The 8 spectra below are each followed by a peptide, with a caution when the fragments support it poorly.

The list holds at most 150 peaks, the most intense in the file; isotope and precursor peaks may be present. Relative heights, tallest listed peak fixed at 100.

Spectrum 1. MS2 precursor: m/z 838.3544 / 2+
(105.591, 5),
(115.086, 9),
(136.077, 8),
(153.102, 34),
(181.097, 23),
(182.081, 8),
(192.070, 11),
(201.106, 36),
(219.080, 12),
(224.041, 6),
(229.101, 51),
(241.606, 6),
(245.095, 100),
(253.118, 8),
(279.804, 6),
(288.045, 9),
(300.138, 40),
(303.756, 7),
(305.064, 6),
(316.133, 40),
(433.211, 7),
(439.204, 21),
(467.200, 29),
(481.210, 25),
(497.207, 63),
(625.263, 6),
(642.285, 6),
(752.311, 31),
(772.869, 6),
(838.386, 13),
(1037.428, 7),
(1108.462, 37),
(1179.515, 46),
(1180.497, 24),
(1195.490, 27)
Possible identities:
1. ANSGHPGMPMGAAPM[Oxidation]AY 85%
2. another sequence or form 15%
Peak identities:
- 136.077: immonium Y
- 182.081: y1
- 253.118: y2
- 316.133: APM[Oxidation] internal
- 433.211: y4-CH4SO
- 439.204: a5
- 467.200: b5
- 497.207: y4
- 752.311: b8
- 1037.428: b11
- 1108.462: b12

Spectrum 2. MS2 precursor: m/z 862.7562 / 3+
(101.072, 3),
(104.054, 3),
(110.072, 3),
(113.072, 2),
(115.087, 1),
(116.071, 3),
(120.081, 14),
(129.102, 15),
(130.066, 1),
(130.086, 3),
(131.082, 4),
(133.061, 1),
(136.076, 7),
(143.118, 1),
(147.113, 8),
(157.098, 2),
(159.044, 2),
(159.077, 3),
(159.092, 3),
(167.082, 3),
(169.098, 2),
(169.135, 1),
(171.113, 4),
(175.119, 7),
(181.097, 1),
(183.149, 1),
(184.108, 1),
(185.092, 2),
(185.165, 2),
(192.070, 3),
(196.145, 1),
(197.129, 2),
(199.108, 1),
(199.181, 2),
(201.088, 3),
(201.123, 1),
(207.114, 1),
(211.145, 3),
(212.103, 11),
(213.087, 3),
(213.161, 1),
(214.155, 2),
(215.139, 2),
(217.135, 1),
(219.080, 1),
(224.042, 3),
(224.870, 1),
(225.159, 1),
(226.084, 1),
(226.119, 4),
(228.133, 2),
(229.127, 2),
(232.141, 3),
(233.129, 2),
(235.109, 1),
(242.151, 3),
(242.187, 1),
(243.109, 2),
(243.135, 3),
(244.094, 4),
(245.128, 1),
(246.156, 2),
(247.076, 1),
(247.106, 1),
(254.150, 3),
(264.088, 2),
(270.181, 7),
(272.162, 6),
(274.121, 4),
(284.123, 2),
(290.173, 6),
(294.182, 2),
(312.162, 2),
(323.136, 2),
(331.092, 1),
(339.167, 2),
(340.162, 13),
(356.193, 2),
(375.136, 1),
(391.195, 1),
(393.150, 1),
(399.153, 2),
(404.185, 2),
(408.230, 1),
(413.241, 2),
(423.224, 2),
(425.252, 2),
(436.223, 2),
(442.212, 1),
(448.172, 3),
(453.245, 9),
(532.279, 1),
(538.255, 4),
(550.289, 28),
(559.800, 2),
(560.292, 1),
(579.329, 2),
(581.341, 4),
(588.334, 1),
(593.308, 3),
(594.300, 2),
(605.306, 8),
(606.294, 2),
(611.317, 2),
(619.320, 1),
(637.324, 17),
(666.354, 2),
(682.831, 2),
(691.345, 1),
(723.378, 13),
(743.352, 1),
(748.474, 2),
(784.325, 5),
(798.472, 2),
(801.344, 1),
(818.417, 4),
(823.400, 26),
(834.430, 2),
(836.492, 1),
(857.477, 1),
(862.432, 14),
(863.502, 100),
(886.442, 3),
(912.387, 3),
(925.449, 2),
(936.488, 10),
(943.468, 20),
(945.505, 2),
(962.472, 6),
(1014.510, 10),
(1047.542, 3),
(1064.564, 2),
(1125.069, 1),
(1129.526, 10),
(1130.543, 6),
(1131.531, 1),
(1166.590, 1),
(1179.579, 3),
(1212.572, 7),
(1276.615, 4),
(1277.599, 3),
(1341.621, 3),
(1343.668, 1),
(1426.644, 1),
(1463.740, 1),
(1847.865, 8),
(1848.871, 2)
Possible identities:
1. GTPNQLKPPVEDMDQIWSPYE[Methyl]K 40%
2. another sequence or form 60%
Peak identities:
- 101.072: immonium Q
- 104.054: immonium M
- 129.102: y1-H2O
- 130.086: y1-NH3
- 131.082: a2
- 136.076: immonium Y
- 147.113: y1
- 159.077: b2
- 159.092: immonium W
- 228.133: a3
- 272.162: y2-H2O
- 290.173: y2
- 294.182: PPV internal
- 340.162: PNQ internal
- 356.193: NQL internal
- 375.136: MDQ internal
- 404.185: PYE[Methyl] internal
- 423.224: PPVE internal
- 453.245: PNQL internal
- 532.279: y4-H2O
- 538.255: PPVED internal
- 550.289: y4
- 581.341: PNQLK internal
- 593.308: b6-H2O
- 611.317: b6
- 637.324: y5
- 823.400: y6
- 936.488: y7
- 1179.579: y9
- 1847.865: y15
- 1848.871: y15 M+1

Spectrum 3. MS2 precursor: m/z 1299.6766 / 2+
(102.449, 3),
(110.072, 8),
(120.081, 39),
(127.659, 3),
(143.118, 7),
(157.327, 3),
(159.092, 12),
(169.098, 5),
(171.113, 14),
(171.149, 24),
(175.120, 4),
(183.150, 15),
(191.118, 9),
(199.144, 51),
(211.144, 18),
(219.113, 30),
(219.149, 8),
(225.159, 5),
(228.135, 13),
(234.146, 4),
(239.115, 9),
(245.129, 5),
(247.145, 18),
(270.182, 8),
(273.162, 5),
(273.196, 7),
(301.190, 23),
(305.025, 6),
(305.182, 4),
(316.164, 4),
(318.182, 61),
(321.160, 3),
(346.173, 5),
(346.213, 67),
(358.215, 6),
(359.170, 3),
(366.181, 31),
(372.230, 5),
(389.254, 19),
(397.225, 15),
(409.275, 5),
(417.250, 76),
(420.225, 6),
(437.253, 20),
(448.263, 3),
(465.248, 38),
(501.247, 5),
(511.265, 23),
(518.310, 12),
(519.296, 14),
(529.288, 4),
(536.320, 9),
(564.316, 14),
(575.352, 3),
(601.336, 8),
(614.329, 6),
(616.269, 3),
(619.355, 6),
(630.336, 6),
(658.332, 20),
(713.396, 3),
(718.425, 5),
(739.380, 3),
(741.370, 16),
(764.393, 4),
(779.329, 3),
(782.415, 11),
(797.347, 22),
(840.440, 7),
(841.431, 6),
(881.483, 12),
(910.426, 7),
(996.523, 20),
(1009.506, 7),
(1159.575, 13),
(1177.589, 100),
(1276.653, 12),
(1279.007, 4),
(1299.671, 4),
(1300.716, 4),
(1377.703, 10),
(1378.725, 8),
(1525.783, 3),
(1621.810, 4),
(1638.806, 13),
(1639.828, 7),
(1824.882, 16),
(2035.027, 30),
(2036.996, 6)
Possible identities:
1. VVFAFPLWNFTVPAVLHTYVDY 99%
Peak identities:
- 110.072: immonium H
- 120.081: immonium F
- 143.118: AV-CO internal
- 159.092: immonium W
- 169.098: PA internal
- 171.113: AV internal
- 171.149: a2
- 183.150: PL-CO internal
- 191.118: FA-CO internal
- 199.144: b2
- 211.144: PL internal
- 219.113: FA internal
- 219.149: VF-CO internal
- 239.115: HT internal
- 245.129: FP internal
- 247.145: VF internal
- 316.164: AFP internal
- 318.182: VFA internal
- 346.213: b3
- 358.215: FPL internal
- 366.181: FAF internal
- 389.254: a4
- 397.225: PLW internal
- 417.250: b4
- 465.248: VFAF internal
- 501.247: HTYV internal
- 511.265: PLWN internal
- 518.310: PAVLH internal
- 536.320: a5
- 564.316: b5
- 619.355: PAVLHT internal
- 658.332: PLWNF internal
- 779.329: y6-H2O
- 797.347: y6
- 910.426: y7
- 1009.506: y8
- 1159.575: y10-H2O
- 1177.589: y10
- 1276.653: y11
- 1299.671: parent^2+
- 1377.703: y12
- 1638.806: y14
- 1824.882: y15
- 2035.027: y17

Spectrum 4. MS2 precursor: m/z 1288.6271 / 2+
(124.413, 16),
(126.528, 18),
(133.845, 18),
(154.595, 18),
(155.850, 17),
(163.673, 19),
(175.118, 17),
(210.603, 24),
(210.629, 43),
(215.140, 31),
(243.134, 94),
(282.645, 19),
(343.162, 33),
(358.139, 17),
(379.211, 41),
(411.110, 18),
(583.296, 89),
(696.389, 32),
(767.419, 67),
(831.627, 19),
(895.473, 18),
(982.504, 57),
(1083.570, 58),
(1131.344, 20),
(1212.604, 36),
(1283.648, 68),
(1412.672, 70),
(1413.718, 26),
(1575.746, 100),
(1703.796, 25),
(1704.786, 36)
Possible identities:
1. LELNDSSLQYEAETSQALGFGFR with an M+1 precursor 95%
Peak identities:
- 175.118: y1
- 215.140: a2
- 243.134: b2
- 343.162: LND internal
- 379.211: y3
- 583.296: y5
- 696.389: y6
- 767.419: y7
- 895.473: y8
- 982.504: y9
- 1083.570: y10
- 1212.604: y11
- 1283.648: y12
- 1412.672: y13
- 1575.746: y14
- 1703.796: y15
- 1704.786: y15 M+1

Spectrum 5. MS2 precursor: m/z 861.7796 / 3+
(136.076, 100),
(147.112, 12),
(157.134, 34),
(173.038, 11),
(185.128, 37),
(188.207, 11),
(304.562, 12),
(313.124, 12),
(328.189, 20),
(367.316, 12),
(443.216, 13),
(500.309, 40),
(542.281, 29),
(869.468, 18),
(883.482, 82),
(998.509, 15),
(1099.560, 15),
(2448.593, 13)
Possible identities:
1. ALEEVIYFASYVVTDPANTPLE[Methyl]K 40%
2. another sequence or form 60%
Peak identities:
- 136.076: immonium Y
- 147.112: y1
- 157.134: a2
- 185.128: b2
- 443.216: b4
- 500.309: y4
- 542.281: b5
- 883.482: y8
- 998.509: y9
- 1099.560: y10

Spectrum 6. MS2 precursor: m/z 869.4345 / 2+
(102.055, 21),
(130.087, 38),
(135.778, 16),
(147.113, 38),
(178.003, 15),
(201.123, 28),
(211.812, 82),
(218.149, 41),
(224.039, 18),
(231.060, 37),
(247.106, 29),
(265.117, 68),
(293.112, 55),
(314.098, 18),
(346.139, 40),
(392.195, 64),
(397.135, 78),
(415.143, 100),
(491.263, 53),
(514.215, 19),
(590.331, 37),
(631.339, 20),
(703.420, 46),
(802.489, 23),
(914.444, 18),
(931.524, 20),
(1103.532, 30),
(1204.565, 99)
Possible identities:
1. EYAAGENAEVIVVC[+71.0371]AK with an M+1 precursor 90%
Peak identities:
- 102.055: a1
- 130.087: y1-NH3
- 147.113: y1
- 201.123: y2-NH3
- 218.149: y2
- 265.117: a2
- 293.112: b2
- 346.139: b3-H2O
- 392.195: y3
- 491.263: y4
- 590.331: y5
- 703.420: y6
- 802.489: y7
- 931.524: y8

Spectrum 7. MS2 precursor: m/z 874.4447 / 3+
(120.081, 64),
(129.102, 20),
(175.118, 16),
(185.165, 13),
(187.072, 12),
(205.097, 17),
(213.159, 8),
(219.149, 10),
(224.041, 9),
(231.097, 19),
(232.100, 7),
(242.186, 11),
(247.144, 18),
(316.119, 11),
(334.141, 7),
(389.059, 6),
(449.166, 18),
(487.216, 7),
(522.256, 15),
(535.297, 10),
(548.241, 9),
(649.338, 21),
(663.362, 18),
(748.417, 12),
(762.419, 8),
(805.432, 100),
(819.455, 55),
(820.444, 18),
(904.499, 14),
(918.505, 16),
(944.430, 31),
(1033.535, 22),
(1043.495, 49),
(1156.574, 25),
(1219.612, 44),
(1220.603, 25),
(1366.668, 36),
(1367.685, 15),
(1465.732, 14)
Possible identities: not identified

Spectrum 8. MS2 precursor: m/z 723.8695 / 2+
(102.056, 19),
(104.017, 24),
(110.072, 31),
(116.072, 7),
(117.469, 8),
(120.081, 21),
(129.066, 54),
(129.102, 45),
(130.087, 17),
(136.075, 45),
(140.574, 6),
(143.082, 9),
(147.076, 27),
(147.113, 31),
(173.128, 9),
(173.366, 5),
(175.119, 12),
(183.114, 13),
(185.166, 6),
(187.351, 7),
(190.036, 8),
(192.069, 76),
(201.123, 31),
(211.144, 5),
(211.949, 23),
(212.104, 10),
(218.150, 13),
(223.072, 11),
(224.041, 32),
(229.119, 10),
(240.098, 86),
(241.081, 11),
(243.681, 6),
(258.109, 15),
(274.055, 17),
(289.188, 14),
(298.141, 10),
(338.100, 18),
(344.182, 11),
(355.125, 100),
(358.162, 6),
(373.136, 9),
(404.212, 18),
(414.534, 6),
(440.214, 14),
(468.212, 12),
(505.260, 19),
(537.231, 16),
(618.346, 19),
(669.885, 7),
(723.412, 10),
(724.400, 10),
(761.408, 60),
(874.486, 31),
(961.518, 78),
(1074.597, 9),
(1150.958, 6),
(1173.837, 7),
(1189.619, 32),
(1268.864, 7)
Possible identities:
1. EQDLSIE[Methyl]LTDAAK 90%
Peak identities:
- 102.056: a1
- 129.102: y1-H2O
- 130.087: y1-NH3
- 143.082: AA internal
- 147.113: y1
- 201.123: y2-NH3
- 218.150: y2
- 229.119: DL internal
- 240.098: b2-H2O
- 241.081: b2-NH3
- 258.109: b2
- 289.188: y3
- 344.182: SIE[Methyl] internal
- 355.125: b3-H2O
- 373.136: b3
- 404.212: y4
- 468.212: b4-H2O
- 505.260: y5
- 618.346: y6
- 761.408: y7
- 874.486: y8
- 961.518: y9
- 1074.597: y10
- 1189.619: y11

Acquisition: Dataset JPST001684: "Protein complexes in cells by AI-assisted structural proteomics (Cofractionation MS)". The sample under study is from Bacillus subtilis subsp. subtilis str. 168. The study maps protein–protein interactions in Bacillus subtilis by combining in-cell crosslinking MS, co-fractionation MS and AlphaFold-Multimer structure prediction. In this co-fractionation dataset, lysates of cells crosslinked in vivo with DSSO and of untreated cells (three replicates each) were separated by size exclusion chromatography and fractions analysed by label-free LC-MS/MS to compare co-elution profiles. The protease here was trypsin. Recorded on Q Exactive.